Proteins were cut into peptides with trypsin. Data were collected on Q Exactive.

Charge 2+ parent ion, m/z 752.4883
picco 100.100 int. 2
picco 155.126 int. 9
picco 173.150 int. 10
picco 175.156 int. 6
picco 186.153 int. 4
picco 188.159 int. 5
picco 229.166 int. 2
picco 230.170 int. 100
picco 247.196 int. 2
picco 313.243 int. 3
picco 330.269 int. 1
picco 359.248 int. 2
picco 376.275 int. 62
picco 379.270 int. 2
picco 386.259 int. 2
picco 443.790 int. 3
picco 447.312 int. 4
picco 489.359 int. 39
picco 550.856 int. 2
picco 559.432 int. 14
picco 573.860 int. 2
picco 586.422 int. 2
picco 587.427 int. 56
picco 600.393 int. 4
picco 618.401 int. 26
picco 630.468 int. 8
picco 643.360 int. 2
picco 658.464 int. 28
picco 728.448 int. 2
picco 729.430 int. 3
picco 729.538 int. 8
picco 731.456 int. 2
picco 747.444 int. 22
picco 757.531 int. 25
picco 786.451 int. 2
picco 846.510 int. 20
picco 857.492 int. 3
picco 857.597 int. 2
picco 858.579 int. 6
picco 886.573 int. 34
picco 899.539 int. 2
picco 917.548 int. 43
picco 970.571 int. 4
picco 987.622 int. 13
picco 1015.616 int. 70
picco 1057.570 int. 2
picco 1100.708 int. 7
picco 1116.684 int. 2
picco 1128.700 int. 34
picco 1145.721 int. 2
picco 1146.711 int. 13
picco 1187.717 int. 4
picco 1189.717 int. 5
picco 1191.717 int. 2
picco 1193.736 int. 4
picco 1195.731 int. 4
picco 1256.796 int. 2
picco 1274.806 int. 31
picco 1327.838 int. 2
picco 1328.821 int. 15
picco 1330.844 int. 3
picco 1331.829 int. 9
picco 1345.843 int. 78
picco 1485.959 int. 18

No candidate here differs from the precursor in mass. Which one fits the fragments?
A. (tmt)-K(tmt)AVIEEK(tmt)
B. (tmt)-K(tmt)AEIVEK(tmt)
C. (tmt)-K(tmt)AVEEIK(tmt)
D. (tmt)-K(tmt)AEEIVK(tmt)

Option: C; peptide: (tmt)-K(tmt)AVEEIK(tmt).

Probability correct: 0.99
Assigned peaks: 230.17 [intact tag]; 359.25 [y1-17]; 376.28 [y1]; 443.79 [b4(2+)]; 489.36 [y2]; 559.43 [a1]; 587.43 [b1]; 600.39 [y3-18]; 618.40 [y3]; 630.47 [a2]; 658.46 [b2]; 729.43 [y4-18]; 729.54 [a3]; 747.44 [y4]; 757.53 [b3]; 846.51 [y5]; 858.58 [a4]; 886.57 [b4]; 899.54 [y6-18]; 917.55 [y6]; 987.62 [a5]; 1015.62 [b5]; 1100.71 [a6]; 1128.70 [b6]